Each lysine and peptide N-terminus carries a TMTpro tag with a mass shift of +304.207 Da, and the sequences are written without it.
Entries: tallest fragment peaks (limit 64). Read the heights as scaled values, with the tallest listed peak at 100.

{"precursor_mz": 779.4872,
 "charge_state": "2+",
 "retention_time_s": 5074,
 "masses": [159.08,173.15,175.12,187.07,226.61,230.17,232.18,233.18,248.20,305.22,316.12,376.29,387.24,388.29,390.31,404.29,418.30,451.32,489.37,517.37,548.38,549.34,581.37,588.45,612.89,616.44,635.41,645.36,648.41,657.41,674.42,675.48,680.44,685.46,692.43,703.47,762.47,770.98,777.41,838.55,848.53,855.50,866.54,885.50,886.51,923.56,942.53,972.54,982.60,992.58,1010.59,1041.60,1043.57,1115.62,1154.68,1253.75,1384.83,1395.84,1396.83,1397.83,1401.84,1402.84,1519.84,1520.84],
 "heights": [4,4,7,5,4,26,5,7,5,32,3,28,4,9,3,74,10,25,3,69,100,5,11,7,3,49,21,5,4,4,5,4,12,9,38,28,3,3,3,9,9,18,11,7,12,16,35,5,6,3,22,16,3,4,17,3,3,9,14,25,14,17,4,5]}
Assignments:
ion	m/z
y1 +K	451.32
y2 +P	548.38
y3 +S	635.41
y4 +G	692.43
y5 +Y	855.50
y6 +S	942.53
y7 +V	1041.60
y8 +L	1154.68
b1 +V	404.29
b2 +L	517.37
b3 +V	616.44
b4 +S	703.47
b5 +Y	866.54
b6 +G	923.56
b7 +S	1010.59
y4-H2O	674.42
b4-H2O	685.46
b5-H2O	848.53
b7-H2O	992.58
a1	376.29
a2	489.37
a3	588.45
a4	675.48
a5	838.55
a7	982.60
p-NH3++	770.98
cleaved tag	305.22
Candidate sequences:
  VLVSYGSPK | 99%
Molecular formula: C60[13C]14H122N12[15N]4O19 | Monoisotopic mass: 1556.9423 Da | Error: +11.2 ppm | Intensity explained: 71% | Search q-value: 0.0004 | Organism: Mus musculus | Neutral mass: 1556.960 Da | Order not shown by the fragments: none

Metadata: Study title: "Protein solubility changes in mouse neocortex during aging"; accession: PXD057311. Species: Mus musculus. The study examines how protein solubility changes in mouse neocortex during aging, profiling the insoluble proteome (insolubilome) as a readout of proteostasis. Neocortex tissue fractions from mice of different ages were labelled with 18-plex TMT, pooled and fractionated, so every run contains all conditions. Sample conditions: run type: fraction series; material: neocortex; fraction: basic pH fraction 30. Enzyme used for proteolysis: trypsin. Note that the data were acquired on Orbitrap Exploris 480 with HCD fragmentation.